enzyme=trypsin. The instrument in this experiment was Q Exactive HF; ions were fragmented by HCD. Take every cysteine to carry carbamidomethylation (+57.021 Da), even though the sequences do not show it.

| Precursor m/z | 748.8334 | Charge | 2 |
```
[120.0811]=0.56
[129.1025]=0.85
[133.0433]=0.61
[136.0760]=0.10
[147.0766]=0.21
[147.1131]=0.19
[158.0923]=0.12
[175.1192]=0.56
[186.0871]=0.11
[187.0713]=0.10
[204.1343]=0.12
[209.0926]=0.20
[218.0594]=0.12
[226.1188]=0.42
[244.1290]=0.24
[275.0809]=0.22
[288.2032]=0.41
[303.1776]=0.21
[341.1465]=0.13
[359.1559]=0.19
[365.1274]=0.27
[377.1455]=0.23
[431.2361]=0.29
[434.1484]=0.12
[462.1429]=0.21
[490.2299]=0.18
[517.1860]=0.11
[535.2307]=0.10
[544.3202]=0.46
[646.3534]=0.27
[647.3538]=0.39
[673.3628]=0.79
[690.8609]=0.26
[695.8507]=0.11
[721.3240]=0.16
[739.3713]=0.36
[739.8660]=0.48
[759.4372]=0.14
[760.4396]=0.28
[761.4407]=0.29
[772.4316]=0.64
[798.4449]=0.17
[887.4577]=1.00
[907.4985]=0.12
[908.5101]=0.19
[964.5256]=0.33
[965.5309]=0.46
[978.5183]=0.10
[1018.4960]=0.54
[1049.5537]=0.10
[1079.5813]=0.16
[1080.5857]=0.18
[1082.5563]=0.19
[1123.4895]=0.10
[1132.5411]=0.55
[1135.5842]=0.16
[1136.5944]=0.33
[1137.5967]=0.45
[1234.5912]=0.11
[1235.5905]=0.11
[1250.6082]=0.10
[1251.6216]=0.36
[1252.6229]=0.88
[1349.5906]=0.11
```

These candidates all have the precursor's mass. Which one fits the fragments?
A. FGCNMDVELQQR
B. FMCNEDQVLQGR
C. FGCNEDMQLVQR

The answer is A.

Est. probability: 99%
Explained peaks:
175.1192	y_1 +R
303.1776	y_2 +Q
431.2361	y_3 +Q
544.3202	y_4 +L
673.3628	y_5 +E
772.4316	y_6 +V
887.4577	y_7 +D
1018.4960	y_8 +M
1132.5411	y_9 +N
1349.5906	y_11 +GC
365.1274	b_3 +FGC
158.0923	y_1-NH3
462.1429	b_4-NH3
120.0811	imm F
133.0433	imm C(cam)